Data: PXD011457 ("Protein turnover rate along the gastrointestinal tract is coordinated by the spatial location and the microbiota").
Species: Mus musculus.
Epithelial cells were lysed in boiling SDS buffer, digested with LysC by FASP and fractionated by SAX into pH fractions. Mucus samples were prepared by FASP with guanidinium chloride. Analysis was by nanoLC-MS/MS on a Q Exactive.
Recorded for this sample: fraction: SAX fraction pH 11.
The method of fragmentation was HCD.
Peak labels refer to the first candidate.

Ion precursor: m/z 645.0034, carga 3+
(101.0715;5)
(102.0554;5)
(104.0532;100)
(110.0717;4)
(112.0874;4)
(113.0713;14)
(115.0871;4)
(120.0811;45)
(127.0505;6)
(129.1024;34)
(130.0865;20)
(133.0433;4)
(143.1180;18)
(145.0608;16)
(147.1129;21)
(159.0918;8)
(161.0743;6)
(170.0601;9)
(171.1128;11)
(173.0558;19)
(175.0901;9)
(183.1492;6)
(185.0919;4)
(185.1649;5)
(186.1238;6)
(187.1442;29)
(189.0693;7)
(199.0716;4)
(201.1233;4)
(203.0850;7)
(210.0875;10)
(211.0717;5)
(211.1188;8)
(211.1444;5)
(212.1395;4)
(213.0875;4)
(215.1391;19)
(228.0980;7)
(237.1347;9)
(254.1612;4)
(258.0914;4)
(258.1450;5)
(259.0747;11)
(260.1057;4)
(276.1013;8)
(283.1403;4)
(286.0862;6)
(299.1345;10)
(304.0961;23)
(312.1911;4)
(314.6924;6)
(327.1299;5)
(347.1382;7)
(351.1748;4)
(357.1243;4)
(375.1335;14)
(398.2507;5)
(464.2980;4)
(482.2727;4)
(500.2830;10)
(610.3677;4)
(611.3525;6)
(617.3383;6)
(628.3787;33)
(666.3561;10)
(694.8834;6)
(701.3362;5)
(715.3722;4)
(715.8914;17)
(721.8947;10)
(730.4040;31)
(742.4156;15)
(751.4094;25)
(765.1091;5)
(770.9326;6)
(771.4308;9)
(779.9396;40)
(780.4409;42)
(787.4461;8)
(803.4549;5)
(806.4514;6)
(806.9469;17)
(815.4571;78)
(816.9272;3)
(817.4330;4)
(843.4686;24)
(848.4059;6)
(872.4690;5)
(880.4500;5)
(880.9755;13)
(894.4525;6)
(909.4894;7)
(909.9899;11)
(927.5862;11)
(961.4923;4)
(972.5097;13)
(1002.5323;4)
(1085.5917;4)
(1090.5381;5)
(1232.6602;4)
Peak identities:
* 102.0554 = imm. E
* 104.0532 = imm. M
* 112.0874 = imm. R-NH3
* 120.0811 = imm. F
* 129.1024 = y1-H2O
* 130.0865 = y1-NH3
* 143.1180 = int(AV-CO)
* 145.0608 = a2
* 147.1129 = y1
* 161.0743 = int(GM-CO)
* 171.1128 = int(AV)
* 173.0558 = b2
* 175.0901 = int(MA-CO)
* 189.0693 = int(GM)
* 203.0850 = int(MA)
* 254.1612 = int(PR)
* 258.1450 = y2-H2O
* 260.1057 = int(GMA)
* 276.1013 = a3
* 286.0862 = b3-H2O
* 304.0961 = b3
* 314.6924 = y5 2+
* 347.1382 = a4
* 351.1748 = b7 2+
* 357.1243 = b4-H2O
* 375.1335 = b4
* 398.2507 = int(AVAR)
* 482.2727 = int(PRVE)
* 610.3677 = y5-H2O
* 611.3525 = y5-NH3
* 628.3787 = y5
* 694.8834 = y11 2+
* 701.3362 = b7
* 721.8947 = y12-NH3 2+
* 730.4040 = y12 2+
* 742.4156 = y6
* 770.9326 = y13-H2O 2+
* 771.4308 = y13-NH3 2+
* 779.9396 = y13 2+
* 780.4409 = y13 2+ isotope
* 806.4514 = y14-H2O 2+
* 806.9469 = y14-NH3 2+
* 815.4571 = y14 2+
* 843.4686 = y7
* 848.4059 = b8
* 872.4690 = y15-NH3 2+
* 880.9755 = y15 2+
* 909.4894 = y16 2+
* 909.9899 = y16 2+ isotope
* 961.4923 = b9
* 972.5097 = y8
* 1085.5917 = y9
* 1090.5381 = b10
* 1232.6602 = y10
Matches:
  N[+0.9840]GMAVARFLETNPRVEK, 99%
PTMs: deamidation on N1
Theoretical neutral mass: 1931.9887 Da
Mass error: -0.2 ppm
Cleavages seen: 13 of 16
From protein: Cystathionine gamma-lyase (Cth, Q8VCN5)
Organism: Mus musculus
Measured neutral mass: 1931.988 Da
Stretches of unproven order: P13-E16